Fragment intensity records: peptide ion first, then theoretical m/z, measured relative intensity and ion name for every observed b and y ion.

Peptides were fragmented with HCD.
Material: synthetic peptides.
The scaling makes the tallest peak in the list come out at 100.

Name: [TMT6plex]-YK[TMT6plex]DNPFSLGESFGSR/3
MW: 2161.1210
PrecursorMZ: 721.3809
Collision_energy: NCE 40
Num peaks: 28
175.119 19 y1
262.151 3 y2
319.172 5 y3
375.749 5 b2++
393.234 9 b1
433.263 100 b3++
466.241 5 y4
490.284 59 b4++
538.811 21 b5++
553.273 24 y5
612.345 18 b6++
655.861 19 b7++
682.315 5 y6
712.403 6 b8++
739.337 27 y7
740.914 10 b9++
750.491 1 b2
805.435 9 b10++
848.951 3 b11++
852.421 15 y8
865.518 9 b3
885.455 4 y14++
939.453 30 y9
979.561 9 b4
1086.521 10 y10
1183.574 23 y11
1297.617 18 y12
1412.644 3 y13

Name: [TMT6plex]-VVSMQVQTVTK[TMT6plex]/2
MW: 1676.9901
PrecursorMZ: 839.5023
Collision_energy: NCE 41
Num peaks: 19
329.239 100 b1
376.276 40 y1
428.307 55 b2
477.323 51 y2
515.339 57 b3
576.392 20 y3
646.380 33 b4
677.440 24 y4
774.438 67 b5
805.498 17 y5
873.507 24 b6
904.567 12 y6
1001.565 14 b7
1032.625 4 y7
1102.613 6 b8
1163.666 3 y8
1201.681 1 b9
1250.698 5 y9
1349.766 4 y10

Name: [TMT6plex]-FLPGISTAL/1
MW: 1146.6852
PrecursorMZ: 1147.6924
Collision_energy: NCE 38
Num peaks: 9
203.139 2 y2
377.239 100 b1
490.323 50 b2
587.375 2 b3
644.397 16 b4
658.377 4 y7
757.481 4 b5
844.513 3 b6
945.561 1 b7

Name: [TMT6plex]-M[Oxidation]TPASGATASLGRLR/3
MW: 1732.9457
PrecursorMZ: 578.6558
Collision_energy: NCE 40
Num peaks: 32
175.119 41 y1
222.656 1 y3++
251.166 2 y4++
288.203 8 y2
307.708 4 y5++
351.224 6 y6++
377.206 7 b1
386.743 9 y7++
437.267 10 y8++
444.304 1 y3
472.785 4 y9++
478.253 17 b2
501.326 11 y4
544.812 8 y11++
580.331 5 y12++
614.410 6 y5
628.857 100 y13++
646.343 7 b4
679.381 17 y14++
701.442 15 y6
723.882 1 b13++
733.375 4 b5
772.479 11 y7
780.424 2 b14++
790.397 11 b6
861.434 5 b7
873.526 9 y8
962.481 1 b8
1001.585 6 y10
1088.617 5 y11
1159.654 3 y12
1256.707 3 y13